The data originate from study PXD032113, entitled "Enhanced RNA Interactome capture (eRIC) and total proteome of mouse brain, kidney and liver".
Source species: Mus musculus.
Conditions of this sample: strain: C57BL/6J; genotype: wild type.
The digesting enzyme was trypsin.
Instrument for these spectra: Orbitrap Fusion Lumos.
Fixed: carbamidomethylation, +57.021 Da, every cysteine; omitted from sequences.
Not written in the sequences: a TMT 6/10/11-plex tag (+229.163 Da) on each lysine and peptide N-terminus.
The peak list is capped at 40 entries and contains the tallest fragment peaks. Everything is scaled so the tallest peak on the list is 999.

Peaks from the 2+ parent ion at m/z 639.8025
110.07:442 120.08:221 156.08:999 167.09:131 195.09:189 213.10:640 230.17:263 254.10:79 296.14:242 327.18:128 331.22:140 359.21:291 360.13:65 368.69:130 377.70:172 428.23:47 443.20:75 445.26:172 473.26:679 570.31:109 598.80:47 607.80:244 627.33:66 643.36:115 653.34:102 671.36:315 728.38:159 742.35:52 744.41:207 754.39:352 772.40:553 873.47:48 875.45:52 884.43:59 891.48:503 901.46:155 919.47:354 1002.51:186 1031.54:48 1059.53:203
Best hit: ENPTTFM(+15.99)GH (secure)
Modifications: oxidation on M7 | Monoisotopic mass: 1277.5913 Da | Explained intensity: 87% | Neutral mass: 1277.590 Da | Peptide ends: one end was not made by the enzyme | Residues whose order the peaks leave open: none
Assignments:
immonium H 110.07
immonium F 120.08
y1+ 156.08
y2-H2O+ 195.09
y2+ 213.10
whole tag 230.17
y3-CH4SO+ 296.14
a1+ 331.22
b1+ 359.21
y3+ 360.13
y4-CH4SO+ 443.20
a2+ 445.26
b2+ 473.26
b3+ 570.31
p-CH4SO++ 607.80
a4+ 643.36
b4-H2O+ 653.34
b4+ 671.36
y7-CH4SO+ 742.35
a5+ 744.41
b5-H2O+ 754.39
b5+ 772.40
a6+ 891.48
b6-H2O+ 901.46
b6+ 919.47
b7-CH4SO+ 1002.51
b8-CH4SO+ 1059.53